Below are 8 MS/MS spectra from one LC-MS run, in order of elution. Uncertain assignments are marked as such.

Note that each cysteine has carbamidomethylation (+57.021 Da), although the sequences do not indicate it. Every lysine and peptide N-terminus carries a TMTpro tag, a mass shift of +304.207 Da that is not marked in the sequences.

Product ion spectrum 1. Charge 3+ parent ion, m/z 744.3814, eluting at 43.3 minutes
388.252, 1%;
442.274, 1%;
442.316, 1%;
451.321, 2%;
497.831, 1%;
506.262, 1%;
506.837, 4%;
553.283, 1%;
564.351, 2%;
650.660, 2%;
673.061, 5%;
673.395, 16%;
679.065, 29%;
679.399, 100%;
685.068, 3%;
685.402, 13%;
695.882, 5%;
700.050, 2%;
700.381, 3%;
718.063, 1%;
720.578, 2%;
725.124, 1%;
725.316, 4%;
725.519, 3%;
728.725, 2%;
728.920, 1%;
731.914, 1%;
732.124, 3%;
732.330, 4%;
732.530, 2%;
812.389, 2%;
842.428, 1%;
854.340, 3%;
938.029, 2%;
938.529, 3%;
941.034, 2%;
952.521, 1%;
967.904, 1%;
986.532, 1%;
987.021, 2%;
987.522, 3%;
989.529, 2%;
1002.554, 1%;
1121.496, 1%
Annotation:
y(1) +K: 451.321
y(2)^2 +K: 442.316
y(3)^2 +E: 506.837
y(4)^2 +D: 564.351
b(1) +H: 442.274
y(3)-H2O^2: 497.831
b(7)-H3PO4: 1121.496
Assignment: HTNIS[+79.9663]S[+79.9663]DEKK, 30%; else HT[+79.9663]NISS[+79.9663]DEKK, 30%; else HT[+79.9663]NIS[+79.9663]SDEKK, 25%
Localization is not certain.

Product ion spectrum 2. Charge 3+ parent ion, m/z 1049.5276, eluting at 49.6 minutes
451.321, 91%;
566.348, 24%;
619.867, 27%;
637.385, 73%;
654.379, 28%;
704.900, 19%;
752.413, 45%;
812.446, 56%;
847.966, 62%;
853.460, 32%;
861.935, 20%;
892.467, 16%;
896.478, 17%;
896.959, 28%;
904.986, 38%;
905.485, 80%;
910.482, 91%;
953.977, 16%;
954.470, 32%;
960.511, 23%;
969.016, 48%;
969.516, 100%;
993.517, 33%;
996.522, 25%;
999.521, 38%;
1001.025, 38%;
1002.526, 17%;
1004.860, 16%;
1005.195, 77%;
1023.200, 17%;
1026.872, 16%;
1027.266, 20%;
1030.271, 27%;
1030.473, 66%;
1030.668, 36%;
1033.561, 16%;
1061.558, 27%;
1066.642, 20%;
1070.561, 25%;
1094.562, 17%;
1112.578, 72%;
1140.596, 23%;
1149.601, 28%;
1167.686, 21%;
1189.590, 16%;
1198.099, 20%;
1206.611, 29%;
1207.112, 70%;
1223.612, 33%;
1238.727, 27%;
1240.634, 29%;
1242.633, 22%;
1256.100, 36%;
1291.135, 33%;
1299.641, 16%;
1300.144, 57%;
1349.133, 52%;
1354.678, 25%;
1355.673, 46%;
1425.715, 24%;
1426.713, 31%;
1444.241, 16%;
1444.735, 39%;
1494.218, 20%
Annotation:
y(1) +K: 451.321
y(2) +D: 566.348
y(3) +A: 637.385
y(4) +D: 752.413
y(5) +T: 853.460
y(6) +G: 910.482
y(8) +TT: 1112.578
y(9) +Q: 1240.634
y(10) +N: 1354.678
y(11) +A: 1425.715
b(4): 1066.642
b(5) +T: 1167.686
b(6) +A: 1238.727
b(6)^2: 619.867
b(12)^2: 896.959
b(13)^2 +N: 953.977
b(18)^2: 1198.099
y(6)-H2O: 892.467
y(7)-H2O: 993.517
y(8)-H2O: 1094.562
y(9)-NH3: 1223.612
b(7)-H3PO4^2: 654.379
b(8)-H3PO4^2: 704.900
b(11)-H3PO4^2: 812.446
b(12)-H3PO4^2: 847.966
b(13)-H3PO4^2: 904.986
b(14)-H3PO4^2: 969.016
b(19)-H3PO4^2: 1206.611
b(21)-H3PO4^2: 1299.641
b(13)-H3PO4^2 13C: 905.485
b(13)^2 13C: 954.470
b(14)-H3PO4^2 13C: 969.516
b(19)-H3PO4^2 13C: 1207.112
y(11) 13C: 1426.713
Assignment: KEEATAS[+79.9663]TSGAANQTTGTDADK, 90%; else KEEATAST[+79.9663]SGAANQTTGTDADK, 5%
Localization is not certain.
Theoretical neutral mass: 3145.5598 Da; Error: +0.4 ppm; Explained intensity: 60%

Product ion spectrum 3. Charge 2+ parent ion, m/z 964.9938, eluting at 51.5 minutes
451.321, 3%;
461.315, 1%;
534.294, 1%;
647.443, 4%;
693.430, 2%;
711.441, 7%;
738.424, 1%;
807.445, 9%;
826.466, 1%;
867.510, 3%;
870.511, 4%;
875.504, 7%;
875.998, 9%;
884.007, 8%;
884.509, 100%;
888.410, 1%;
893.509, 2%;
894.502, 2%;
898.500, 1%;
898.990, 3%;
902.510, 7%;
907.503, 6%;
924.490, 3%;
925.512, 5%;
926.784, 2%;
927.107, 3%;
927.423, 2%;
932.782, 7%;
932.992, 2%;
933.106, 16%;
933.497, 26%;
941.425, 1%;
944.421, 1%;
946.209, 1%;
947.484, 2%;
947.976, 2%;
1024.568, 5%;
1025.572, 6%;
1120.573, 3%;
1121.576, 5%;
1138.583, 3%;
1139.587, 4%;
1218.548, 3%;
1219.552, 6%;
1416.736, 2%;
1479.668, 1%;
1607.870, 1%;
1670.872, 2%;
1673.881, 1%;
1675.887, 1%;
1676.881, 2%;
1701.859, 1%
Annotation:
y(1) +K: 451.321
y(3) +M[+15.9949]I: 711.441
y(4) +D: 826.466
y(6) +PT: 1024.568
b(1) +R: 461.315
b(3) +NY: 738.424
b(7): 1218.548
y(3)-CH4SO: 647.443
y(3)-H2O: 693.430
b(4)-H3PO4: 807.445
b(7)-H3PO4: 1120.573
precursor-CH4SO^2: 932.992
Assignment: RNYS[+79.9663]PTDM[+15.9949]IK, 90%
Theoretical neutral mass: 1927.9724 Da; Error: +0.3 ppm; Explained intensity: 14%

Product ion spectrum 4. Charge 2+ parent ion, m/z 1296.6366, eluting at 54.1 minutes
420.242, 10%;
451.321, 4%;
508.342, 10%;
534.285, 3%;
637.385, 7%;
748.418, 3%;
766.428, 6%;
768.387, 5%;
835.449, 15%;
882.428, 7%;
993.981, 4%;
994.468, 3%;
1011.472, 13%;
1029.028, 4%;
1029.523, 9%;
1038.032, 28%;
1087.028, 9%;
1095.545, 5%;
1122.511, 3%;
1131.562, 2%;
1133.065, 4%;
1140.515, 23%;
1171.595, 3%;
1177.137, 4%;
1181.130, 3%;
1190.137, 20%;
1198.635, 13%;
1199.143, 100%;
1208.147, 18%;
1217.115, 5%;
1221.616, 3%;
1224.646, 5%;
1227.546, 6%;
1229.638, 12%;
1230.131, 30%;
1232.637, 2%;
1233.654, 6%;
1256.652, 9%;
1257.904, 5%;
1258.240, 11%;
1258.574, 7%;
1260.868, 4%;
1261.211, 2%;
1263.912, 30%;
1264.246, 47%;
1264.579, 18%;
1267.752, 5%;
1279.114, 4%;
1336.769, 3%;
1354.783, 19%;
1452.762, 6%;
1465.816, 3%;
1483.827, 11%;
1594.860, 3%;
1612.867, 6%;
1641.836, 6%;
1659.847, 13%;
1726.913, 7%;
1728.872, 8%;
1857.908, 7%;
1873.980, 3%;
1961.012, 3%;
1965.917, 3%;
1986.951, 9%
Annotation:
y(1) +K: 451.321
y(2) +G: 508.342
y(3) +E: 637.385
y(4) +E: 766.428
y(7) +SKS[+79.9663]: 1452.762
y(13)^2: 1087.028
b(1) +D: 420.242
b(2) +N: 534.285
b(4) +SF: 768.387
b(5) +N: 882.428
b(6) +E: 1011.472
b(7) +E: 1140.515
b(8) +S: 1227.546
b(9) +K: 1659.847
y(4)-H2O: 748.418
y(5)-H3PO4: 835.449
y(6)-H3PO4: 1267.752
y(7)-H3PO4: 1354.783
y(8)-H3PO4: 1483.827
y(9)-H3PO4: 1612.867
y(10)-H3PO4: 1726.913
y(11)-H3PO4: 1873.980
y(12)-H3PO4: 1961.012
y(13)-H3PO4^2: 1038.032
b(7)-H2O: 1122.511
b(9)-H2O: 1641.836
b(10)-H3PO4: 1728.872
b(11)-H3PO4: 1857.908
b(12)-H3PO4: 1986.951
b(12)-H3PO4^2: 993.981
Assignment: DNSFNEESKS[+79.9663]EEGK, 99%
Theoretical neutral mass: 2591.2574 Da; Error: +0.5 ppm; Explained intensity: 39%

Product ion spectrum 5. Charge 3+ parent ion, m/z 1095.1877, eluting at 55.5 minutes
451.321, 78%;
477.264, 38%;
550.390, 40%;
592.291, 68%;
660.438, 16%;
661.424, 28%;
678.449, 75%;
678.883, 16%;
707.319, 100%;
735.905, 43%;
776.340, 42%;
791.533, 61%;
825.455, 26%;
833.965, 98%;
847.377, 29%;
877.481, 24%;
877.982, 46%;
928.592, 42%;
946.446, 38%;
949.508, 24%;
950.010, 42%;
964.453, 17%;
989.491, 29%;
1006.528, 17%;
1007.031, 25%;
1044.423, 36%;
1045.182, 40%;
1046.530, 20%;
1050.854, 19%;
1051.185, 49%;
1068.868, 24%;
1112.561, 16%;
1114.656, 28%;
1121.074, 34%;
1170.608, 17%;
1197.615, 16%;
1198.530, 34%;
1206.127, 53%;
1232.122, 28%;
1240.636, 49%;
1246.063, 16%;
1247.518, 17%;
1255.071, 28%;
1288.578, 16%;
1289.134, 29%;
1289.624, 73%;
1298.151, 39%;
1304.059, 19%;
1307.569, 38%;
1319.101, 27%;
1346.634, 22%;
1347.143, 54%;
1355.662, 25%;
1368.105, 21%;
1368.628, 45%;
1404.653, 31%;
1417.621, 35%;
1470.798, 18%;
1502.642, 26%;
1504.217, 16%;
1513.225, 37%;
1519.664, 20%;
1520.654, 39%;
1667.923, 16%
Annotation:
y(1) +K: 451.321
y(2) +V: 550.390
y(3) +Q: 678.449
y(4) +I: 791.533
y(5) +H: 928.592
y(7) +GE: 1114.656
y(9)^2 +NQ: 678.883
y(10) +N: 1470.798
y(10)^2: 735.905
y(12)^2 +PV: 833.965
y(13)^2 +S: 877.481
y(15)^2 +GS: 949.508
y(16)^2 +N: 1006.528
y(21)^2: 1289.134
y(22)^2 +D: 1346.634
b(2) +GD: 477.264
b(3) +D: 592.291
b(4) +D: 707.319
b(7) +S[+79.9663]AV: 1044.423
y(3)-H2O: 660.438
y(3)-NH3: 661.424
y(12)-NH3^2: 825.455
b(5)-H3PO4: 776.340
b(6)-H3PO4: 847.377
b(7)-H3PO4: 946.446
b(10)-H3PO4: 1288.578
b(13)-H3PO4: 1519.664
y(13)^2 13C: 877.982
y(15)^2 13C: 950.010
y(16)^2 13C: 1007.031
y(22)^2 13C: 1347.143
Assignment: GDDDS[+79.9663]AVNNNGSSPVNNQGEHIQVK, 99%
Theoretical neutral mass: 3282.5399 Da; Error: +0.4 ppm; Explained intensity: 55%

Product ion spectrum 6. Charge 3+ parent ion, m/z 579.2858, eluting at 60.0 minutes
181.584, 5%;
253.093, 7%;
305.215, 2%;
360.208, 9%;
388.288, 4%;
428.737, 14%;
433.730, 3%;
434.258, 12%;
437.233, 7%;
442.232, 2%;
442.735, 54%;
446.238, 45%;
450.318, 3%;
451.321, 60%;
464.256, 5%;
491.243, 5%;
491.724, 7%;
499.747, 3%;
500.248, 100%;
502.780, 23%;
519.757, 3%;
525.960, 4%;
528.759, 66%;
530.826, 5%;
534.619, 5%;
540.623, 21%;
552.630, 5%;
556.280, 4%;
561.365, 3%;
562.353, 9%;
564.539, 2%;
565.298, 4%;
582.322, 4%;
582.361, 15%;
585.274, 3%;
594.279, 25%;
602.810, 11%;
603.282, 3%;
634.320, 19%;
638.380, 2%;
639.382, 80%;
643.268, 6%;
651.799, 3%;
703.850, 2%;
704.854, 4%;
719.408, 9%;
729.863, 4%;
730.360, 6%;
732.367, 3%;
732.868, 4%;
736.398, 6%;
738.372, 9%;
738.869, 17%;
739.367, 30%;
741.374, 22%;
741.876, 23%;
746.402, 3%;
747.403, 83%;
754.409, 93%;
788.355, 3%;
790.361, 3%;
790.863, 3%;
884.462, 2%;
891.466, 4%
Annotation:
y(1) +K: 451.321
y(2) +M: 582.361
y(3) +G: 639.382
y(4) +D: 754.409
y(5) +H: 891.466
y(5)^2: 446.238
y(6)^2 +I: 502.780
y(8)^2 +MS[+79.9663]: 651.799
b(1) +E: 434.258
b(2) +M: 565.298
b(5)^2 +S[+79.9663]IH: 491.724
b(8)^2 +DGM: 643.268
y(4)-H2O: 736.398
y(5)-H2O^2: 437.233
y(8)-H3PO4^2: 602.810
b(3)-H3PO4: 634.320
b(4)-H3PO4: 747.403
b(5)-H3PO4: 884.462
b(5)-H3PO4^2: 442.735
b(6)-H3PO4^2: 500.248
b(7)-H3PO4^2: 528.759
b(8)-H3PO4^2: 594.279
int(HD): 253.093
cleaved tag: 305.215
Assignment: EMS[+79.9663]IHDGMK, 99%
Theoretical neutral mass: 1734.8331 Da; Error: +1.4 ppm; Explained intensity: 73%

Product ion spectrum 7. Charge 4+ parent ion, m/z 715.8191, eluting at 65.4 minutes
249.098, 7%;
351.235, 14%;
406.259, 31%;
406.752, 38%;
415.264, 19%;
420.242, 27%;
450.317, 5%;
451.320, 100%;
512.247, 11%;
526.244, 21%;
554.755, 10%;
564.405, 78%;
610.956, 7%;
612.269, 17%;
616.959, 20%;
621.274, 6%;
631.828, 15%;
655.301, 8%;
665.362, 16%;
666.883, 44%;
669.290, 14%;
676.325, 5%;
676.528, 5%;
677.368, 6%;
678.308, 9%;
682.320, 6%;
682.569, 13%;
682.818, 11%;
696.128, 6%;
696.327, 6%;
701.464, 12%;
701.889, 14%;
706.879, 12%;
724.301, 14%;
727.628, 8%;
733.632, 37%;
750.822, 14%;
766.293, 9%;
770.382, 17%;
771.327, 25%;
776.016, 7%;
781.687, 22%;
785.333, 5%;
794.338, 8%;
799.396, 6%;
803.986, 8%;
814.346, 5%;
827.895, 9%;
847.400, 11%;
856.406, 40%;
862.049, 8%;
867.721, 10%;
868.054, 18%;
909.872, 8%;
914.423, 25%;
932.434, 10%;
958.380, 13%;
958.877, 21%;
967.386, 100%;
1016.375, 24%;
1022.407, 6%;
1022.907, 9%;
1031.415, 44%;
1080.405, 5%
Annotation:
y(1) +K: 451.320
y(2) +L: 564.405
y(3) +H: 701.464
y(3)^2: 351.235
y(4)^2 +Q: 415.264
y(8)^2: 631.828
y(10)^2 +NY: 770.382
y(11)^2 +D: 827.895
y(12)^2 +G: 856.406
y(13)^3 +H: 616.959
y(14)^3 +D: 655.301
y(17)^3 +FYS[+79.9663]: 814.346
b(1) +D: 420.242
b(14)^2: 1016.375
b(15)^2 +Q: 1080.405
b(16)^3 +H: 766.293
b(17)^3 +L: 803.986
y(4)-NH3^2: 406.752
y(12)-H2O^2: 847.400
b(4)-H3PO4: 799.396
b(5)-H3PO4: 914.423
b(6)-H3PO4^2: 526.244
b(7)-H3PO4^2: 554.755
b(8)-H3PO4^2: 612.269
b(9)-H3PO4^2: 669.290
b(10)-H3PO4^2: 750.822
b(11)-H3PO4^2: 794.338
b(13)-H3PO4^2: 909.872
b(14)-H3PO4^2: 967.386
b(15)-H3PO4^2: 1031.415
Assignment: DFYS[+79.9663]DHGDNYSCADQHLK, 99%
Theoretical neutral mass: 2859.2457 Da; Error: +0.6 ppm; Explained intensity: 62%

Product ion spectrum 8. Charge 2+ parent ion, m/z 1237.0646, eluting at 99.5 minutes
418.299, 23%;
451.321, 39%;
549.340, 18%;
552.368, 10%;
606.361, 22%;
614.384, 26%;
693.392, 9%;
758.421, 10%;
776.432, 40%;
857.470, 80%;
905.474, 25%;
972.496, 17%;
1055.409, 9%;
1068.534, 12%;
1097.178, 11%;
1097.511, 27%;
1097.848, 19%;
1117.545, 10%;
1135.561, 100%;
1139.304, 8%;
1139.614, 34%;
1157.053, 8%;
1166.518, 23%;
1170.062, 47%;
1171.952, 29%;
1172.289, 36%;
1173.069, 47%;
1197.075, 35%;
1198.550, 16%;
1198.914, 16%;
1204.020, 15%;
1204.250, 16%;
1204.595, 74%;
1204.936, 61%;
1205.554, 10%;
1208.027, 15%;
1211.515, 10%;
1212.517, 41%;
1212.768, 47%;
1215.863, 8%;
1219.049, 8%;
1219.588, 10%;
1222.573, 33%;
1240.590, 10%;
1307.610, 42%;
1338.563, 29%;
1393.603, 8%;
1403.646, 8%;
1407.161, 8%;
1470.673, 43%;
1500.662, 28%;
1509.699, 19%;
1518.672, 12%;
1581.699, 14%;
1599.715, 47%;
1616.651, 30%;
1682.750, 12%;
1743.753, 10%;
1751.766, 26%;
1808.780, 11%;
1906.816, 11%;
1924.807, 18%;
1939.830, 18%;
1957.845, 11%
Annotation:
y(1) +K: 451.321
y(2) +Y: 614.384
y(4) +NE: 857.470
y(5) +D: 972.496
y(6) +Y: 1135.561
y(8) +GD: 1307.610
y(9) +Y: 1470.673
y(10) +E: 1599.715
b(1) +I: 418.299
b(2) +M: 549.340
b(3) +G: 606.361
b(4) +S: 693.392
b(7) +T[+79.9663]EY: 1166.518
b(9) +GD: 1338.563
b(11) +YD: 1616.651
y(6)-H2O: 1117.545
y(10)-H2O: 1581.699
y(11)-H3PO4: 1682.750
y(14)-H3PO4: 1957.845
b(5)-H3PO4: 776.432
b(6)-H3PO4: 905.474
b(7)-H3PO4: 1068.534
b(9)-H3PO4: 1240.590
b(10)-H3PO4: 1403.646
b(11)-H3PO4: 1518.672
Assignment: IMGST[+79.9663]EYGDYDNEYK, 98%
Theoretical neutral mass: 2472.1053 Da; Error: +3.8 ppm; Explained intensity: 45%

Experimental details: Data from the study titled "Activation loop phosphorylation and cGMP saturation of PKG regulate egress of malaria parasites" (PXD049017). Organism: Plasmodium falciparum 3D7. Saponin-lysed schizonts, urea extraction, LysC/trypsin digestion, TMTpro 18-plex labelling, SMOAC (TiO2 and Fe-NTA) phosphopeptide enrichment, high-pH reversed-phase fractionation; nanoLC on 50 cm EASY-Spray column, Orbitrap DDA with HCD MS2 and SPS MS3. Recorded for this sample: strain: 3D7; material: schizonts; treatment: compound 2 for 2 h then washout for 15 min; extract: phosphopeptides (SMOAC TiO2 and Fe-NTA), high pH reversed-phase fraction; tmt mix: PKG-GFP control, pkg T695A and pkg T695E lines (rapamycin treated), 3 biological x 2 technical replicates; fraction: 4. The proteins underwent trypsin digestion. Acquisition: CID on Orbitrap Eclipse.